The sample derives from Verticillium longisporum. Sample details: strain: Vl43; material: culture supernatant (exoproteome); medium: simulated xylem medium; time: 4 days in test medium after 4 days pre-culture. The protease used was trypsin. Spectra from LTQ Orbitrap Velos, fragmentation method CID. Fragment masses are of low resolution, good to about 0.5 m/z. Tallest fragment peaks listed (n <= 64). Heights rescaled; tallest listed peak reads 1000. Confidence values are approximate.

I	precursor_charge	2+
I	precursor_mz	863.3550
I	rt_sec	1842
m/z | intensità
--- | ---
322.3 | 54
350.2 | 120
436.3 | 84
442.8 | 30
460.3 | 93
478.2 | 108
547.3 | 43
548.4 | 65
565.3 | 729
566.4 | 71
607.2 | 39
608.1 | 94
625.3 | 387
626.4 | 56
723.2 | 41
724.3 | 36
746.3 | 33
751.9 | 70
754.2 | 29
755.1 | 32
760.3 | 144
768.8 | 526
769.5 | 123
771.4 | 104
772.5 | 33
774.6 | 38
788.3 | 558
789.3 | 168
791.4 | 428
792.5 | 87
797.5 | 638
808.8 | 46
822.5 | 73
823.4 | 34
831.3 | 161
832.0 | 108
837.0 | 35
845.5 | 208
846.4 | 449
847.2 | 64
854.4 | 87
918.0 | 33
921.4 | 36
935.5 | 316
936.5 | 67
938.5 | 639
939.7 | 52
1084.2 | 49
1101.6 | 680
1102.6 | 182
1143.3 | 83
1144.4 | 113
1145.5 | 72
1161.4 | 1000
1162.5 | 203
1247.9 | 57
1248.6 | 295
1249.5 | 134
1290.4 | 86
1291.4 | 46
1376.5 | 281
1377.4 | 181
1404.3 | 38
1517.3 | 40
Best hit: AHLNEPEFYM[Oxidation]QC[Carbamidomethyl]GN (confidence 0.99)
Calculated monoisotopic mass: 1724.6923 Da | Precursor error: +1.8 ppm | Bond coverage: 10 of 13 | Peptide ends: one end was not made by the enzyme | Residues whose order the peaks leave open: A1-L3, P6-E7
Peak identities:
mz,ion
1161.4,y9+
565.3,b5+
1101.6,b9+
938.5,b8+
797.5,b13++
788.3,y6+
768.8,b12++
791.4,b7+
625.3,y5+
935.5,y7+
1248.6,b10+
1162.5,y9+ isotope
1102.6,b9+ isotope
789.3,y6+ isotope
1249.5,b10+ isotope
350.2,y3+
1144.4,y9-NH3+
478.2,y4+
608.1,y5-NH3+
460.3,y4-H2O+
854.4,precursor-H2O++
792.5,b7+ isotope
1290.4,y10+
436.3,b4+
1145.5,y9-NH3+ isotope
566.4,b5+ isotope
936.5,y7+ isotope
548.4,b5-NH3+
626.4,y5+ isotope
322.3,b3+
939.7,b8+ isotope
1291.4,y10+ isotope
547.3,b5-H2O+
607.2,y5-H2O+
921.4,b8-NH3+